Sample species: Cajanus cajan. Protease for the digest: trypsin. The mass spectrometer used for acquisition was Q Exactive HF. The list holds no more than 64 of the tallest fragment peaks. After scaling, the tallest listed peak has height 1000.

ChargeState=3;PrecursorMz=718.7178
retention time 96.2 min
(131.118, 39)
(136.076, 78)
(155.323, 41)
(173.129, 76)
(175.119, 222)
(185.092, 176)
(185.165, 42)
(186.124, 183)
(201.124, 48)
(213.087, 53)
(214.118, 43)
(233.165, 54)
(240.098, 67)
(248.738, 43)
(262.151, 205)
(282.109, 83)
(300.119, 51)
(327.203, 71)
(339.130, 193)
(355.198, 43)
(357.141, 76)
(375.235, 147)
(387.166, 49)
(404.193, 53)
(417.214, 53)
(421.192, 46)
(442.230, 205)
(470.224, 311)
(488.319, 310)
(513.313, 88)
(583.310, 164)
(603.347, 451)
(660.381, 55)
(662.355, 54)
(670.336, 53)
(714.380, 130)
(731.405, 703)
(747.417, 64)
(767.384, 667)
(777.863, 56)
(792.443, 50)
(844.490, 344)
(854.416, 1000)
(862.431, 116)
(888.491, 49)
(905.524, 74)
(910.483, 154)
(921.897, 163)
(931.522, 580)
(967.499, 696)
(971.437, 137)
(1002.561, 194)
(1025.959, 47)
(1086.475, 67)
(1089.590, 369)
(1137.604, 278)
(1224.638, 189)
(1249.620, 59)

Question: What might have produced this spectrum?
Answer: LKQQFFLC(+57.02)SASLQDIISR - confident

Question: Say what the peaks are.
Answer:
731.405: y6
931.522: y8
603.347: y5
1089.590: y10
844.490: y7
488.319: y4
175.119: y1
262.151: y2
1002.561: y9
375.235: y3
714.380: y6-17
173.129: SL-28 internal
905.524: b7
1249.620: y11
404.193: QQF internal
792.443: b6
888.491: b7-17
201.124: SL internal
421.192: FLC(+57.02) internal